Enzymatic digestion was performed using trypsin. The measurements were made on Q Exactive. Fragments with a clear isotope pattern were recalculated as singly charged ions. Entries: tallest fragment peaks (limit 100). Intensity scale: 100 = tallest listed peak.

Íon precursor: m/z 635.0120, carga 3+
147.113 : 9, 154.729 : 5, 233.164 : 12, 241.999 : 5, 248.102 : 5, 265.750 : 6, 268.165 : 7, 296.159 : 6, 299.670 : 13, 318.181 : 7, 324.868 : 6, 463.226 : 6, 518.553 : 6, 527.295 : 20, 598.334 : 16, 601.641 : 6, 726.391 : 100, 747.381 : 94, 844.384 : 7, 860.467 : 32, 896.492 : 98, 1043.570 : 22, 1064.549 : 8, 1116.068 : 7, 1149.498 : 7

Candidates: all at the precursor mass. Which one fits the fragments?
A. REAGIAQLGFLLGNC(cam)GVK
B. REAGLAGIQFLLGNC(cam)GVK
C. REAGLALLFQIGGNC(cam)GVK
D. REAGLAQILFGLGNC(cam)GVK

Answer: A
Matches (b and y ions) = 11 for A, 9 for B, 5 for C and 8 for D.

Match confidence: 0.99
Ions assigned: 726.391 b_7; 896.492 b_9; 747.381 y_7; 860.467 y_8; 1043.570 b_10; 527.295 b_5; 598.334 b_6; 299.670 b_6^2; 147.113 y_1; 1064.549 y_10; 318.181 int(LGF); 463.226 y_4